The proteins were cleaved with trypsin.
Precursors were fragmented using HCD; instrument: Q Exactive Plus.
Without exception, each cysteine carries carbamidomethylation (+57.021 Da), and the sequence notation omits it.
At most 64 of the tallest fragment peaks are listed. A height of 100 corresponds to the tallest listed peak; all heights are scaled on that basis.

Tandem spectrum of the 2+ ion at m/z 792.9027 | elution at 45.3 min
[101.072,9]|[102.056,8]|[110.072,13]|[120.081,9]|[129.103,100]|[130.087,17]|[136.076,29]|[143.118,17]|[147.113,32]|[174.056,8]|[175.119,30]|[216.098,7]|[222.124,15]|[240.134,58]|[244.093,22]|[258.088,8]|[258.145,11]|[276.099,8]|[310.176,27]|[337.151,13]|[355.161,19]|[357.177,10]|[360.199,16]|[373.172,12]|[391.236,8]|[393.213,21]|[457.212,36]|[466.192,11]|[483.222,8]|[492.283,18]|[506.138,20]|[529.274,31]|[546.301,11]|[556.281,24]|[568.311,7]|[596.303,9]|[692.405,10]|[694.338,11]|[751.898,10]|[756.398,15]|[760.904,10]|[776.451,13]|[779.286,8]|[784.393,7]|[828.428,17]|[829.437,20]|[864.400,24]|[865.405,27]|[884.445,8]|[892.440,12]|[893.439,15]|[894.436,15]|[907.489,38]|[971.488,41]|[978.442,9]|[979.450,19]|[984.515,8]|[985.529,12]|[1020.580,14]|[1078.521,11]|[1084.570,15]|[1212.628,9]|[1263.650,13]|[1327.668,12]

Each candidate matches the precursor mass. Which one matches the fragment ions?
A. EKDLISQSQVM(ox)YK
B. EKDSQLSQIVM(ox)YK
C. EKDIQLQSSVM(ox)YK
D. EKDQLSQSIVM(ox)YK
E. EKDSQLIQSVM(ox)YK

It's D: EKDQLSQSIVM(ox)YK. b and y ions with a match: 8 for A, 9 for B, 9 for C, 11 for D and 9 for E.

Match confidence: 0.99
Fragment annotation: {"immonium Q": 101.072, "a(1)": 102.056, "y(1)-18": 129.103, "y(1)-17": 130.087, "immonium Y": 136.076, "y(1)": 147.113, "b(2)-18": 240.134, "b(2)": 258.145, "y(2)": 310.176, "b(3)-18": 355.161, "int(DQL)": 357.177, "b(3)": 373.172, "y(3)-64": 393.213, "y(3)": 457.212, "b(4)-18": 483.222, "y(4)-64": 492.283, "y(4)": 556.281, "b(5)-18": 596.303, "y(6)": 756.398, "p-64(2+)": 760.904, "p-17(2+)": 784.393, "y(8)-64": 907.489, "y(8)": 971.488, "y(9)-64": 1020.580, "y(9)": 1084.570, "y(10)": 1212.628, "y(11)": 1327.668}